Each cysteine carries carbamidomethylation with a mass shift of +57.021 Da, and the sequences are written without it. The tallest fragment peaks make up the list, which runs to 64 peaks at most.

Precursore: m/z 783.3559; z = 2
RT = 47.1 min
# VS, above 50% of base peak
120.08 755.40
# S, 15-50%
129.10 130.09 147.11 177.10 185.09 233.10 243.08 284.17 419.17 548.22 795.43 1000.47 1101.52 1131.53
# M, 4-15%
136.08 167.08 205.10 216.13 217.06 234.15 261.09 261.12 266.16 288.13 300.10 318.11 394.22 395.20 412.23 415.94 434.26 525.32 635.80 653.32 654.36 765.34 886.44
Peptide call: EMGFTNMTEIQHK
Conf.: almost certain, 99%
PTMs: none
Species: Homo sapiens
Neutral mass: 1564.697 Da
What each peak is: {"120.08": "imm(F)", "755.40": "y6", "129.10": "y1-H2O", "1000.47": "y8", "233.10": "a2", "243.08": "b2-H2O", "284.17": "y2", "130.09": "y1-NH3", "1101.52": "y9", "548.22": "b5-H2O", "177.10": "internal GF-CO", "147.11": "y1", "300.10": "b3-H2O", "412.23": "y3", "886.44": "y7", "653.32": "y11 2+", "525.32": "y4", "654.36": "y5", "261.09": "b2", "395.20": "y3-NH3", "266.16": "y2-H2O", "318.11": "b3", "205.10": "internal GF"}

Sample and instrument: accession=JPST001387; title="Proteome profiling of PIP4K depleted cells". organism=Homo sapiens. Recorded for this sample: strain: U2OS; material: cells. Proteins were proteolysed with trypsin. Acquisition was done on Q Exactive.